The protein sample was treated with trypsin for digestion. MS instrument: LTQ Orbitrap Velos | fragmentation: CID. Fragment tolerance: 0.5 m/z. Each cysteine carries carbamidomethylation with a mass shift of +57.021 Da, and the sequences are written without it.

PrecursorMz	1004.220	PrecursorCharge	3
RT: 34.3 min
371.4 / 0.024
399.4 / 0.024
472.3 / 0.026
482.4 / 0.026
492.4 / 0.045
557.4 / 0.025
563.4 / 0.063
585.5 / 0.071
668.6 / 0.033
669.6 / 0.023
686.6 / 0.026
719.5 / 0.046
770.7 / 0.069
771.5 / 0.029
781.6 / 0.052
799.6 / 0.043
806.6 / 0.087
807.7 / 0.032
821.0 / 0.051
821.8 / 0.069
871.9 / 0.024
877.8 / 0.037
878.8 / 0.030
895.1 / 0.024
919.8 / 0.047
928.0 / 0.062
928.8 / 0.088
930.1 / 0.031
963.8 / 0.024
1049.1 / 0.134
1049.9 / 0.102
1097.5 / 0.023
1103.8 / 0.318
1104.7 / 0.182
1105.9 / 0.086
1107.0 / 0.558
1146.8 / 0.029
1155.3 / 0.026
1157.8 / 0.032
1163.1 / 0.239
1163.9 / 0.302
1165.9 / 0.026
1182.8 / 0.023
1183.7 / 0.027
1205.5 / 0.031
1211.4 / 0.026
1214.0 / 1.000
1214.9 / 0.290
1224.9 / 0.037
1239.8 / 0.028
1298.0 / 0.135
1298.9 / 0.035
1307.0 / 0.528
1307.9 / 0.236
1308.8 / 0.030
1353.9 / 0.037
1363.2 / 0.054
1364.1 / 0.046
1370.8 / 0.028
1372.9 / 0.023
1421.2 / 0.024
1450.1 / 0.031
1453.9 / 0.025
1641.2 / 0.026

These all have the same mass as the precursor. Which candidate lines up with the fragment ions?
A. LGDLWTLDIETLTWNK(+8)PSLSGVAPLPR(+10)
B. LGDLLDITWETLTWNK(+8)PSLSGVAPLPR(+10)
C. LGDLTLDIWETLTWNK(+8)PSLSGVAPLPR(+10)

Selected: A, LGDLWTLDIETLTWNK(+8)PSLSGVAPLPR(+10). Matches among the b and y ions: 28 for A, 21 for B and 21 for C.

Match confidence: confident, 99%
Peaks accounted for: {"1214.0": "y22 2+", "1107.0": "y20 2+", "1307.0": "y23 2+", "1103.8": "y11", "1163.1": "y21 2+", "1104.7": "y11 iso1", "1298.0": "y23-H2O 2+", "1049.1": "y19 2+", "806.6": "y8", "585.5": "b5", "770.7": "y14 2+", "563.4": "y5", "781.6": "b7-H2O", "719.5": "y7", "492.4": "y4", "799.6": "b7", "1224.9": "b22 2+", "1353.9": "y13", "807.7": "y8 iso1", "1146.8": "b20 2+", "1370.8": "b12", "686.6": "b6", "1453.9": "b13-H2O", "399.4": "b4"}